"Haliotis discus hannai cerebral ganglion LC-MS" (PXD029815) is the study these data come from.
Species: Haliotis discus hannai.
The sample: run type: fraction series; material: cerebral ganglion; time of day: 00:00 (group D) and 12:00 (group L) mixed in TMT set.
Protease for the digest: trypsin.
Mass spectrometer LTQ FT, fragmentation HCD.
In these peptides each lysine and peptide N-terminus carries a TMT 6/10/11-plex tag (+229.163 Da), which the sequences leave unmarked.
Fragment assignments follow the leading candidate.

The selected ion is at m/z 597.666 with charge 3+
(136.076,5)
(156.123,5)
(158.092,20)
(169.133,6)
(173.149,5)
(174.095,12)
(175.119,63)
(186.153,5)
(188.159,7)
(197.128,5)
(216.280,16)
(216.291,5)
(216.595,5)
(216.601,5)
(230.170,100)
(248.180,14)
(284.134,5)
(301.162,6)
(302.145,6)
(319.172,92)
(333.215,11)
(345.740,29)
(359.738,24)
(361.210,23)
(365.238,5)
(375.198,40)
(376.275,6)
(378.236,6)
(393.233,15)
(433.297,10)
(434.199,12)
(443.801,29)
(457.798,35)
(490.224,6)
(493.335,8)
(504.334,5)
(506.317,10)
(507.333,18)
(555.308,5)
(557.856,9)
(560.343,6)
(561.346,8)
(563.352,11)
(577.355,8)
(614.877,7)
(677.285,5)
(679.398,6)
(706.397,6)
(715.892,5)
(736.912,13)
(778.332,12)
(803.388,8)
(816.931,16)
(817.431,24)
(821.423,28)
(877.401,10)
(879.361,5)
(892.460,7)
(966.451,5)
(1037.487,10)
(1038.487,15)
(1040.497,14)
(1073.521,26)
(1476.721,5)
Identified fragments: y1 +R (175.119), y3 +GS (319.172), y4 +D (434.199), y6 +NE (677.285), y7 +T (778.332), y8 +V (877.401), y10 +PV (1073.521), y11++ +K (715.892), b1 +M (361.210), b2++ +K (359.738), b4++ +PV (457.798), b5++ +V (507.333), b6++ +T (557.856), b7++ +N (614.877), b8++ +E (679.398), b9++ +D (736.912), y1-NH3 (158.092), y3-H2O (301.162), y3-NH3 (302.145), a1 (333.215), int PV-CO (169.133), int PV (197.128), cleaved tag (230.170)
Assignment: MKPVVTNEDGSR, 99%
PTMs: only the fixed ones | Formula: C70[13C]8H133N19[15N]2O24S | Theoretical neutral mass: 1789.9762 Da | Cleavages seen: 9 of 11 | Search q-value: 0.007 | Protein: Hsp20 (hsp20, A0A165BF35) | Position in protein: 63-74 | Neutral mass: 1789.976 Da | Termini: one end was not made by the enzyme | Stretches of unproven order: P3-V4, G10-S11